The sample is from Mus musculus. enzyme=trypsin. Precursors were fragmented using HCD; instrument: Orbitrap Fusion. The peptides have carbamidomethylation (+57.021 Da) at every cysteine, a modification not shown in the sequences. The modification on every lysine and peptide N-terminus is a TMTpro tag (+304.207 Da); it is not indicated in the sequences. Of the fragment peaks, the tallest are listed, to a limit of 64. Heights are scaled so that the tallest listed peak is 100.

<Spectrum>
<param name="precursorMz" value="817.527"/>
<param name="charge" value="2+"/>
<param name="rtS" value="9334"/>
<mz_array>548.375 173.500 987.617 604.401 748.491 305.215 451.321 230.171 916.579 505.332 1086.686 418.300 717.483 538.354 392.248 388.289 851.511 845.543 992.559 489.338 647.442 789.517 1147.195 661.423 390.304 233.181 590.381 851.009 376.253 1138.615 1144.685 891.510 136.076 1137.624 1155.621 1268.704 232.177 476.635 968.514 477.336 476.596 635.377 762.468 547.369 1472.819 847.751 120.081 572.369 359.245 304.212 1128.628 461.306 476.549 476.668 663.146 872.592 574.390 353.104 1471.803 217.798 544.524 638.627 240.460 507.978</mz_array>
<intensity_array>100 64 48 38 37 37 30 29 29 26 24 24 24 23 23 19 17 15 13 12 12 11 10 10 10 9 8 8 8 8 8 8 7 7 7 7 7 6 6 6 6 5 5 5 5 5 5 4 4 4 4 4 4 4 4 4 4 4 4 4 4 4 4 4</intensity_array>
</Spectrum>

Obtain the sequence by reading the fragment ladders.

With m/z 817.527 and charge 2+, the precursor has a neutral mass of 1633.039 Da.

For the y series, read from the C-terminus and start from water plus a proton (19.018):
y1 451.321: +432.303 = K(+304.21)
y2 548.375: +97.054 = P
y3 647.442: +99.067 = V
y5 789.517: +142.075 = possibly A + A
End of the y ladder to MH+: 844.53 = a gap of unknown composition

b fragments, read from the N-terminus, starting with one proton (1.007):
b1 392.248: +391.241 = S with the terminal +304.21
b2 505.332: +113.084 = L/I
b3 604.401: +99.069 = V
b4 717.483: +113.082 = L/I
b5 845.543: +128.060 = Q
b6 916.579: +71.036 = A
b7 987.617: +71.038 = A
b8 1086.686: +99.069 = V
Gap from the last b ion to MH+ - H2O: 529.35 = perhaps K(+304.21) + P (order unknown)

The peptide in the match is SIVLQAAVPK, at 1633.042 Da by calculation. The steps do not tell L from I, so the letters chosen there are not shown by the ladders.

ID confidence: confident, 99%
Fragment ions: tag ion (305.215); b1 (392.248); y1 (451.321); a2 (477.336); b2 (505.332); y2 (548.375); b3 (604.401); y3 (647.442); b4 (717.483); y5 (789.517); b5 (845.543); b6 (916.579); b7 (987.617); b8 (1086.686)
Probably mixed in: LATATETYIKPISK (3+, m/z 816.84): b2 (489.338); y2 (538.354); b3 (590.381); b4 (661.423); y4 (748.491); b5 (762.468); b6 (891.510); b7 (992.559); b8 (1155.621); b9 (1268.704)